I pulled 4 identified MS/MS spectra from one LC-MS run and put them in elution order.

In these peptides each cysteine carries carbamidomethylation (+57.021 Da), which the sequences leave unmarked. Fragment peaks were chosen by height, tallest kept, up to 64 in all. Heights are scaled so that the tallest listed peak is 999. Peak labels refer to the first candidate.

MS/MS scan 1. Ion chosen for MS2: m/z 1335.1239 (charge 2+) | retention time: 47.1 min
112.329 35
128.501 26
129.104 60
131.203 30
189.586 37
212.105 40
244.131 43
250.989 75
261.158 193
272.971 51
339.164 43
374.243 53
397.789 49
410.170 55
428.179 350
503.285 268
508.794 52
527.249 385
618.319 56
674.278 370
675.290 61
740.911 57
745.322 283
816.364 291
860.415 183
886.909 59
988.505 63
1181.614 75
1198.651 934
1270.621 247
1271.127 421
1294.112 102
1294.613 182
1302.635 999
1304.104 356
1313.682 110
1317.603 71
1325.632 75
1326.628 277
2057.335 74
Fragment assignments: 261.158 -> y2, 374.243 -> y3, 503.285 -> y4, 618.319 -> y5, 860.415 -> y7, 988.505 -> y8, 1198.651 -> y10, 1313.682 -> y11, 1271.127 -> y23²⁺, 129.104 -> y1-H2O, 244.131 -> y2-NH3, 1181.614 -> y10-NH3, 428.179 -> b4-NH3, 527.249 -> b5-NH3, 674.278 -> b6-NH3, 745.322 -> b7-NH3, 816.364 -> b8-NH3, 1326.628 -> p-NH3²⁺
Candidates, best first:
  QSTQVM(ox)AASMSAFDPLKNQDEINK: 90%
Modifications: oxidation on M6
Intensity explained: 61%
Precursor neutral mass: 2668.233 Da

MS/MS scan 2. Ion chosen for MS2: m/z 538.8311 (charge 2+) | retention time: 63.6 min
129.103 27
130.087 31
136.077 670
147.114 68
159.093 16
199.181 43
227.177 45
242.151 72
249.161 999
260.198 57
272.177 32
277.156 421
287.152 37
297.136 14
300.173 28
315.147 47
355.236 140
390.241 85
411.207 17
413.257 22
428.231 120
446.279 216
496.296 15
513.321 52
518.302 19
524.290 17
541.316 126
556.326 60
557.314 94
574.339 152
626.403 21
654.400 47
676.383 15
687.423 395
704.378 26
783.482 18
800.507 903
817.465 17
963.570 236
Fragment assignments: 147.114 -> y1, 260.198 -> y2, 446.279 -> y3, 574.339 -> y4, 687.423 -> y5, 800.507 -> y6, 963.570 -> y7, 277.156 -> b2, 390.241 -> b3, 817.465 -> b6, 129.103 -> y1-H2O, 130.087 -> y1-NH3, 556.326 -> y4-H2O, 557.314 -> y4-NH3, 783.482 -> y6-NH3, 249.161 -> a2, 199.181 -> LL-CO internal, 227.177 -> LL internal, 242.151 -> LQ internal, 272.177 -> WL-CO internal, 287.152 -> QW-CO internal, 300.173 -> WL internal, 315.147 -> QW internal, 355.236 -> LLQ internal, 428.231 -> LQW internal, 518.302 -> YLLQ internal, 541.316 -> LLQW internal, 136.077 -> imm Y, 159.093 -> imm W
Candidates, best first:
  LYLLQWLK: 99%
Modifications: none
Intensity explained: 95%
Precursor neutral mass: 1075.648 Da

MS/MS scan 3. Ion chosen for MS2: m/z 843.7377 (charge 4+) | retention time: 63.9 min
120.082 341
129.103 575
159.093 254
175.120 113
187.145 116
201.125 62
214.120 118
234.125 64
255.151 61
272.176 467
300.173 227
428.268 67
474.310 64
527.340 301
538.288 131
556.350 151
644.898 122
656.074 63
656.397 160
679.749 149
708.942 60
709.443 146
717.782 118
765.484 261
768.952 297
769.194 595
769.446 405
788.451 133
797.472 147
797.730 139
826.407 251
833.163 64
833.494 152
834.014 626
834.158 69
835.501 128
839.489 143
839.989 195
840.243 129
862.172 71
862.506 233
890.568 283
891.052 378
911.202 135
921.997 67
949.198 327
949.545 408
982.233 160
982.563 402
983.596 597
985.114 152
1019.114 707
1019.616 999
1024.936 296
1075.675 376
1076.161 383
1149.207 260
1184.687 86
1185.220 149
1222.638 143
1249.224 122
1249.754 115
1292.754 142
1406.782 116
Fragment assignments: 175.120 -> y1, 474.310 -> y4, 644.898 -> y11²⁺, 708.942 -> y12²⁺, 765.484 -> y13²⁺, 834.014 -> y14²⁺, 556.350 -> y14³⁺, 890.568 -> y15²⁺, 983.596 -> y16²⁺, 656.074 -> y16³⁺, 1019.114 -> y17²⁺, 679.749 -> y17³⁺, 1075.675 -> y18²⁺, 1149.207 -> y19²⁺, 1249.224 -> y21²⁺, 833.163 -> y21³⁺, 1292.754 -> y22²⁺, 862.172 -> y22³⁺, 911.202 -> y23³⁺, 949.198 -> y24³⁺, 982.233 -> y25³⁺, 1024.936 -> y26³⁺, 768.952 -> y26⁴⁺, 300.173 -> b2, 428.268 -> b3, 527.340 -> b4, 788.451 -> b6, 538.288 -> b9²⁺, 1222.638 -> b10, 1406.782 -> b12, 921.997 -> b15²⁺, 272.176 -> a2, 839.489 -> p-NH3⁴⁺, 214.120 -> VN internal, 120.082 -> imm F, 159.093 -> imm W, 833.494 -> y21³⁺+i, 982.563 -> y25³⁺+i, 1019.616 -> y17²⁺+i
Candidates, best first:
  WLKVNFSEAFIAWIHIKALRVFVESVLR: 99%
Modifications: none
Intensity explained: 64%
Precursor neutral mass: 3370.922 Da

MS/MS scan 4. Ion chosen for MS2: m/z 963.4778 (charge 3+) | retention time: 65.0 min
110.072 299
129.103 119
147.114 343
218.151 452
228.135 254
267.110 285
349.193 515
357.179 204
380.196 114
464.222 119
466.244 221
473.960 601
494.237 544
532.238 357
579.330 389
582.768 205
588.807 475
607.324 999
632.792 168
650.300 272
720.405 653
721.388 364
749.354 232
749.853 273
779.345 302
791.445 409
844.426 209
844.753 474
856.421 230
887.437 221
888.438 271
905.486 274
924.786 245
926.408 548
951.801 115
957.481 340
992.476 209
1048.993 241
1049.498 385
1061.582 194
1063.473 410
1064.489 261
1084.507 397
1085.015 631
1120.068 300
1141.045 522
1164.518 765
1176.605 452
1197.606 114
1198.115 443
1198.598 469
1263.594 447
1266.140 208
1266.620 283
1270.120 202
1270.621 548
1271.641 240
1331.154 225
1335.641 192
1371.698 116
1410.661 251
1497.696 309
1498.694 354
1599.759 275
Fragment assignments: 147.114 -> y1, 218.151 -> y2, 349.193 -> y3, 464.222 -> y4, 650.300 -> y5, 779.345 -> y6, 926.408 -> y7, 1063.473 -> y8, 532.238 -> y8²⁺, 1164.518 -> y9, 582.768 -> y9²⁺, 1263.594 -> y10, 1410.661 -> y11, 1497.696 -> y12, 749.354 -> y12²⁺, 856.421 -> y14²⁺, 1048.993 -> y18²⁺, 1084.507 -> y19²⁺, 1141.045 -> y20²⁺, 1197.606 -> y21²⁺, 1266.140 -> y22²⁺, 844.426 -> y22³⁺, 887.437 -> y23³⁺, 228.135 -> b2, 357.179 -> b3, 494.237 -> b4, 607.324 -> b5, 720.405 -> b6, 791.445 -> b7, 905.486 -> b8, 1061.582 -> b10, 1176.605 -> b11, 588.807 -> b11²⁺, 1270.120 -> b22²⁺, 1335.641 -> b23²⁺, 129.103 -> y1-H2O, 466.244 -> a4, 579.330 -> a5, 957.481 -> p-NH3³⁺, 267.110 -> EH internal, 380.196 -> EHL internal, 110.072 -> imm H, 749.853 -> y12²⁺+i, 1049.498 -> y18²⁺+i, 1085.015 -> y19²⁺+i, 1198.115 -> y21²⁺+i, 1270.621 -> b22²⁺+i, 1498.694 -> y12+i
Candidates, best first:
  VQEHLLANGVDLTSFVTHFEWDMAK selected as M+1: 90%
Modifications: none
Intensity explained: 79%
Precursor neutral mass: 2887.412 Da (M+1 peak)

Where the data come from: Biological source: Homo sapiens. Digest: trypsin. Fragmentation mode: HCD.